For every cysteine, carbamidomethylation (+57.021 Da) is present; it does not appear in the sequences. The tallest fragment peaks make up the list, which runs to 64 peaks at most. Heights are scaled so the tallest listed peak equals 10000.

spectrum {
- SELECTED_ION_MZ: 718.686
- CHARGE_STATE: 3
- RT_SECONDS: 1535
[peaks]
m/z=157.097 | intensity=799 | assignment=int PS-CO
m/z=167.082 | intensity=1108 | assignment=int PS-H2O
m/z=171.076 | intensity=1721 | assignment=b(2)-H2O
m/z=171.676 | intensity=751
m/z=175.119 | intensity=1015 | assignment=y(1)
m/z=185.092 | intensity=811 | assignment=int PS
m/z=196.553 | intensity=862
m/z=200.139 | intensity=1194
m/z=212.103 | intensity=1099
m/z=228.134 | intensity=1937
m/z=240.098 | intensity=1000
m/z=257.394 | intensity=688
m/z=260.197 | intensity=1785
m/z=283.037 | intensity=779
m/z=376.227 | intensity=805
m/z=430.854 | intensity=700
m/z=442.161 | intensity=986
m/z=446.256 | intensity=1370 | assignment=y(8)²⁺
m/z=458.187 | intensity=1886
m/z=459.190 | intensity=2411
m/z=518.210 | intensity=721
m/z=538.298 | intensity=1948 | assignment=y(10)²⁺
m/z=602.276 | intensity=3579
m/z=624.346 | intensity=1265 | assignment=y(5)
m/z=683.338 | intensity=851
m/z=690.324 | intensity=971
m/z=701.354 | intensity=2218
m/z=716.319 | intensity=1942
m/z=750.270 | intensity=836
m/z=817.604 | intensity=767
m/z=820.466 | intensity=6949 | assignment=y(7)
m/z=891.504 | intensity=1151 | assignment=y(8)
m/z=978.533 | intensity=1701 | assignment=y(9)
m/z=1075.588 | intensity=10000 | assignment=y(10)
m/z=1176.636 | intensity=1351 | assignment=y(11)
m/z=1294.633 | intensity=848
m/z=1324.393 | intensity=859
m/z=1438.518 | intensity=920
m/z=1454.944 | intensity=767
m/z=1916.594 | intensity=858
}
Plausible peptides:
* STQNSGSSAASTPSAPVTGYKR | strong
Modifications: none
Chemical formula: C88H144N28O35
Monoisotopic mass: 2153.0349 Da
Intensity explained: 49%
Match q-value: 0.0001
Source protein: LIM domain containing preferred translocation partner in lipoma (LPP, A0A671UR65)
Measured neutral mass: 2153.036 Da
Residues whose order the peaks leave open: S1-S11, P16-V17, T18-K21

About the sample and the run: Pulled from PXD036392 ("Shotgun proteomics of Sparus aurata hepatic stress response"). Species: Sparus aurata. The sample: material: liver; trial: overcrowding; time: 54 days. The protease here was trypsin. Source instrument: Q Exactive.